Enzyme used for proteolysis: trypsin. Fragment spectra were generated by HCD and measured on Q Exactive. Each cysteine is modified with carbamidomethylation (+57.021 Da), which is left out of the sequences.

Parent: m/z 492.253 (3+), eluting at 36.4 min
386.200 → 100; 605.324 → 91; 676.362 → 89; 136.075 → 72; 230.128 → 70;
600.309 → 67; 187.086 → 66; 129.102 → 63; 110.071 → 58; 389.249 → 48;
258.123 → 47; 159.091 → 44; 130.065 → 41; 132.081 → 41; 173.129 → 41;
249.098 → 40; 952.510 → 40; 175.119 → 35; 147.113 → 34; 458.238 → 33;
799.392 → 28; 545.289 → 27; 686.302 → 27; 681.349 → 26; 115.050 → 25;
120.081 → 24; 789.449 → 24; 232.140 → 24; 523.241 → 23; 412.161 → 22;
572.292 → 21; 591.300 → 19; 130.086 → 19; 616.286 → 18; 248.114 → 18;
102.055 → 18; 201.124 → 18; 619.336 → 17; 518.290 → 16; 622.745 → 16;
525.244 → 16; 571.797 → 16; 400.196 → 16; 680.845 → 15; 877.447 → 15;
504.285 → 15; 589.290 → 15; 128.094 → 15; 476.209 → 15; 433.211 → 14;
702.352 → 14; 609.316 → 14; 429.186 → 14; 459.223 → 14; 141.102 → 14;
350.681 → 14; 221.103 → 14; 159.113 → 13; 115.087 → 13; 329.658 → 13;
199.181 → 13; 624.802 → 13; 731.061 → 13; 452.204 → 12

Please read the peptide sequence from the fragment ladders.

For precursor m/z 492.253 and charge 3+: neutral mass 1473.737 Da.

Here is the y series, read from the C-terminus and starting from water plus a proton (19.018):
y1 147.113: +128.095 = K
y 389.249: +242.136 = a mass that would fit E + L/I, or K + N
y 518.290: +129.041 = E
y 605.324: +87.034 = S
y 676.362: +71.038 = A
y 789.449: +113.087 = L/I
y 952.510: +163.061 = Y
Gap between the last y ion and the whole peptide (MH+): 522.23 = a gap of unknown composition

b series, N-terminal end first, starting from the mass of a proton (1.007):
b2 258.123: +257.116 = a mass that would fit A + W, or E + Q
b4 523.241: +265.118 = a mass that would fit H + Q
b5 686.302: +163.061 = Y
b6 799.392: +113.090 = L/I

Reading, N- to C-terminus: <gap 257.116><gap 265.118>YLASE<gap 242.136>K (unresolved stretches are given as masses). L = Leu or Ile.

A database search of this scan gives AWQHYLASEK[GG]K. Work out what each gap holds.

257.116 Da is AW, whose residues add up to 257.116.
265.118 Da is QH, whose residues add up to 265.117.
242.136 Da is K[GG], whose residues add up to 242.138.
Whole peptide: calculated 1473.736 Da, measured 1473.737.

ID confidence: secure, 99%
Matched peaks: y4+ (605.324), y5+ (676.362), Y immonium (136.075), a2+ (230.128), y9-H2O++ (600.309), y1-H2O+ (129.102), H immonium (110.071), y2+ (389.249), b2+ (258.123), W immonium (159.091), y7+ (952.510), y1+ (147.113), b6+ (799.392), y8++ (545.289), b5+ (686.302), y6+ (789.449), b4+ (523.241), y1-NH3+ (130.086), E immonium (102.055), y3+ (518.290), b6++ (400.196), y10++ (702.352), y9++ (609.316), internal-QHY (429.186), internal-SEK[GG] (459.223), internal-WQH (452.204)